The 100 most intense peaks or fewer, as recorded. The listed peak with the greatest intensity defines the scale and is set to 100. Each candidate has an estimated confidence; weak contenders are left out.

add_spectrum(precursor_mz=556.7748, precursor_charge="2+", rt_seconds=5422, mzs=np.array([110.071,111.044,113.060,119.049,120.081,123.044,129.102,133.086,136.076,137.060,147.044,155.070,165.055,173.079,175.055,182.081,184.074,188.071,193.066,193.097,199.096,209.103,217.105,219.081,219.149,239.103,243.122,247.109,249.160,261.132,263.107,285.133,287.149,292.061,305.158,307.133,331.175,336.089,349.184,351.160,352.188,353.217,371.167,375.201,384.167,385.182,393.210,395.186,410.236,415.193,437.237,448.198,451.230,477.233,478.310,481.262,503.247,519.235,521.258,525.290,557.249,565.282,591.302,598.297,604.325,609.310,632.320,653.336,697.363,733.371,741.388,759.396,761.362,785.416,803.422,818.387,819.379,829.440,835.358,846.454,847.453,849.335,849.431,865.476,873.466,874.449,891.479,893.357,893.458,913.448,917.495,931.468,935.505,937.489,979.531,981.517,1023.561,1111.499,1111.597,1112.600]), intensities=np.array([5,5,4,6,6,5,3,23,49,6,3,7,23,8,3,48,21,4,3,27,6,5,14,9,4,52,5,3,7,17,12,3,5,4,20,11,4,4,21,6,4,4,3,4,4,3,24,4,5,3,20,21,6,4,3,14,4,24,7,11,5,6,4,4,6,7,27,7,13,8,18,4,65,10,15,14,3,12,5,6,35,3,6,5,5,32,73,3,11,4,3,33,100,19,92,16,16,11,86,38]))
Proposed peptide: YFHALEIGY (confident, 99%)
Chemical formula: C55H73N11O14; Theoretical neutral mass: 1111.5338 Da; Error: +1.1 ppm; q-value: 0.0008; Organism: Homo sapiens; Precursor neutral mass: 1111.535 Da; Stretches of unproven order: Y1-H3
Fragment annotation: 761.36 = b6, 239.10 = y2, 136.08 = Y immonium, 182.08 = y1, 931.47 = b8, 874.45 = b7, 632.32 = b5, 519.24 = b4, 448.20 = b3, 733.37 = a6, 846.45 = a7, 120.08 = F immonium, 604.33 = a5, 451.23 = internal HALE, 110.07 = H immonium, 352.19 = y3

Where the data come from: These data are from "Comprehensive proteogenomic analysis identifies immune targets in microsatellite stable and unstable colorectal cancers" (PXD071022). The material is from Homo sapiens. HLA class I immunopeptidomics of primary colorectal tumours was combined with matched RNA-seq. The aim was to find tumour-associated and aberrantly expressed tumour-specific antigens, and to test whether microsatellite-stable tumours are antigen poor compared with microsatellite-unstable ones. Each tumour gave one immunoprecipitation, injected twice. Sample details: material: primary tumor tissue (colon); clinical group: mucinous adenocarcinoma; extract: HLA class I peptides (W6/32 immunoprecipitation). Protease: none. Measured on Orbitrap Ascend.